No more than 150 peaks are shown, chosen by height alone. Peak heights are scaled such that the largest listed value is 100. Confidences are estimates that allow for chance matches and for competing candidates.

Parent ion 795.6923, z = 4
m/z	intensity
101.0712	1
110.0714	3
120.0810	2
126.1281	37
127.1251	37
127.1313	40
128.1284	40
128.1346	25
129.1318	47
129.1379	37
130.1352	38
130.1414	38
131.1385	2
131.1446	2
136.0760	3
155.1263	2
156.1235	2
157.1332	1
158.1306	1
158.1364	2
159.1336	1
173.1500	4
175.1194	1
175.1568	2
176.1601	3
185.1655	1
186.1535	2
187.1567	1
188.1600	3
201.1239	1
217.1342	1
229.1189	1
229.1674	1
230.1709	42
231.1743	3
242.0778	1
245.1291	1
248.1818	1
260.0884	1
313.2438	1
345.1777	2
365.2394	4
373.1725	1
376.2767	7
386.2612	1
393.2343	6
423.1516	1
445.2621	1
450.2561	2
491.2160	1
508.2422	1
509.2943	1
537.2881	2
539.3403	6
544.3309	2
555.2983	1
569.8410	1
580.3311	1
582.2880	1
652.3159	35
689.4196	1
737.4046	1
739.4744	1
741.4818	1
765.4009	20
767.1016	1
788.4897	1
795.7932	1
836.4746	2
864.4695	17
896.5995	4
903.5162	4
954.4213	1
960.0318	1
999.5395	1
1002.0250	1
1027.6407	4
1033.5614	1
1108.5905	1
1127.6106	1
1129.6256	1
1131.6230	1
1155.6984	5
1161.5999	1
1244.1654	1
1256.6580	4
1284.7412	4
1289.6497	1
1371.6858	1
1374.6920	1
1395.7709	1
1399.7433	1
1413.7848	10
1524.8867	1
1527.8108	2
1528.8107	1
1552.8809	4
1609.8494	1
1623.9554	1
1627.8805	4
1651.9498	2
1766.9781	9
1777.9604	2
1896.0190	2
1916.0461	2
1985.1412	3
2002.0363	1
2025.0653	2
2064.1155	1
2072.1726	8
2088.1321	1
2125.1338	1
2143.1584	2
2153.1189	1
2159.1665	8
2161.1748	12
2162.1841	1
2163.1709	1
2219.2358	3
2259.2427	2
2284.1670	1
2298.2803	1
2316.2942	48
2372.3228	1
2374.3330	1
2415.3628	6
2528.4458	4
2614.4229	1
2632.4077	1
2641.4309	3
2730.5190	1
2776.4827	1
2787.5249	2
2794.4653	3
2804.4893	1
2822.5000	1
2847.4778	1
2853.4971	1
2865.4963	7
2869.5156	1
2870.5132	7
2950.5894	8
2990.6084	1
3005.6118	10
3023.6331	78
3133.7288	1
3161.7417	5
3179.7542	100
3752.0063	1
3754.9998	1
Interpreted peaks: 101.0712 is Imm-Q; 120.0810 is Imm-F; 126.1281 is tag reporter; 127.1251 is tag reporter; 127.1313 is tag reporter; 128.1284 is tag reporter; 128.1346 is tag reporter; 129.1318 is tag reporter; 129.1379 is tag reporter; 130.1352 is tag reporter; 130.1414 is tag reporter; 131.1385 is tag reporter; 131.1446 is tag reporter; 136.0760 is Imm-Y; 201.1239 is internal DI-CO; 217.1342 is internal PF-CO; 229.1189 is internal DI; 230.1709 is intact tag; 231.1743 is intact tag isotope; 242.0778 is internal GSD-H2O; 245.1291 is internal PF; 260.0884 is internal GSD; 365.2394 is a1; 373.1725 is internal GSDI; 376.2767 is y1; 393.2343 is b1; 450.2561 is b2; 509.2943 is a3; 537.2881 is b3; 539.3403 is y2; 569.8410 is y5-NH3 2+; 652.3159 is b4; 689.4196 is internal PFSK[TMT6plex]; 737.4046 is a5; 765.4009 is b5; 788.4897 is internal PFSK[TMT6plex]V; 836.4746 is a6; 864.4695 is b6; 896.5995 is y3; 903.5162 is internal PFSK[TMT6plex]VD; 1027.6407 is y4; 1108.5905 is b8; 1155.6984 is y5; 1284.7412 is y6; 1395.7709 is y7-H2O; 1413.7848 is y7; 1524.8867 is a10; 1552.8809 is b10; 1623.9554 is a11; 1627.8805 is y9; 1651.9498 is b11; 1766.9781 is b12; 1896.0190 is b13; 1985.1412 is y10; 2025.0653 is b14; 2072.1726 is y11; 2125.1338 is a15; 2153.1189 is b15; 2219.2358 is y12; 2284.1670 is b16; 2298.2803 is y13-H2O; 2316.2942 is y13; 2415.3628 is y14; 2528.4458 is y15; 2641.4309 is b17; 2730.5190 is y17; 2776.4827 is a18; 2787.5249 is y18; 2804.4893 is b18; 3179.7542 is p
Interpretation: [TMT6plex]-YGSDIVPFSK[TMT6plex]VDEEQMK[TMT6plex]YK[TMT6plex] (prob. 99%)
Calculated monoisotopic mass: 3178.7396 Da; Precursor error: +0.2 ppm; Organism: Homo sapiens; Order not shown by the fragments: none

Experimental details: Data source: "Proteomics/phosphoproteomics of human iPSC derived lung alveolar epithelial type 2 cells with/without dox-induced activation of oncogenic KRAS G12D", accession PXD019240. The sample derives from Homo sapiens. Recorded for this sample: strain: iPSC line with NKX2-1 GFP and SFTPC tdTomato reporters; material: iPSC-derived alveolar epithelial type 2 cells; genotype: doxycycline-inducible KRAS G12D in AAVS1; extract: whole proteome; tmt mix: doxycycline vs vehicle. enzyme=trypsin. MS instrument: Q Exactive HF-X. The software merged each recognised isotope cluster into one peak at charge 1.